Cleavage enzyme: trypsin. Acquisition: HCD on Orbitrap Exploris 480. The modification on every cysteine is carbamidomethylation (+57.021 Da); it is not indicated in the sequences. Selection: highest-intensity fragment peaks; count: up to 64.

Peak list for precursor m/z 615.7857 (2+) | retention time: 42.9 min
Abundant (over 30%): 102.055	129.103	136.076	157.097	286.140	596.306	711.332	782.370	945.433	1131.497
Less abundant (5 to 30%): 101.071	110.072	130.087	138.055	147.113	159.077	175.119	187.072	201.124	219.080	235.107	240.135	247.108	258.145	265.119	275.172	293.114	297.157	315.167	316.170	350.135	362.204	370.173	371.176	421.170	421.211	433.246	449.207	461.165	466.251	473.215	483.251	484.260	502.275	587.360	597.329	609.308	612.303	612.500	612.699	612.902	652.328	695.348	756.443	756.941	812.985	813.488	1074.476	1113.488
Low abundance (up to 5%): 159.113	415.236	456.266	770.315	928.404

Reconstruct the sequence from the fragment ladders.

Charge 2+ and m/z 615.7857 put the neutral mass of the precursor at 1229.557 Da.

y ions in order from the C-terminus, measured from water plus a proton (19.018):
y1 147.113: +128.095 = K
y2 275.172: +128.059 = Q
y3 362.204: +87.032 = S
y4 433.246: +71.042 = A
y5 596.306: +163.060 = Y
y6 711.332: +115.026 = D
y7 782.370: +71.038 = A
y8 945.433: +163.063 = Y
y9 1074.476: +129.043 = E
y10 1131.497: +57.021 = G
From: last y ion; to: whole peptide (MH+); difference: 99.07 = V

b series, N-terminal end first, starting from the mass of a proton (1.007):
b ion 157.097: +156.090 = tentatively R, or G + V, order unknown
b ion 286.140: +129.043 = E
b ion 449.207: +163.067 = Y

The matching peptide is VGEYADYASQK; 1229.556 Da is its calculated mass.

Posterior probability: 0.99
Peak annotations:
782.370 y7+
1131.497 y10+
945.433 y8+
157.097 b2+
711.332 y6+
129.103 a2+
102.055 imm E
286.140 b3+
136.076 imm Y
596.306 y5+
362.204 y3+
350.135 int(GEY)
1074.476 y9+
187.072 int(GE)
433.246 y4+
258.145 a3+
147.113 y1+
101.071 imm Q
265.119 int(EY-CO)
449.207 b4+
159.077 int(AS)
293.114 int(EY)
275.172 y2+
1113.488 y10-H2O+
130.087 y1-NH3+
421.211 a4+
473.215 y8++
235.107 int(YA)
421.170 int(GEYA)
928.404 y8-NH3+
415.236 y4-H2O+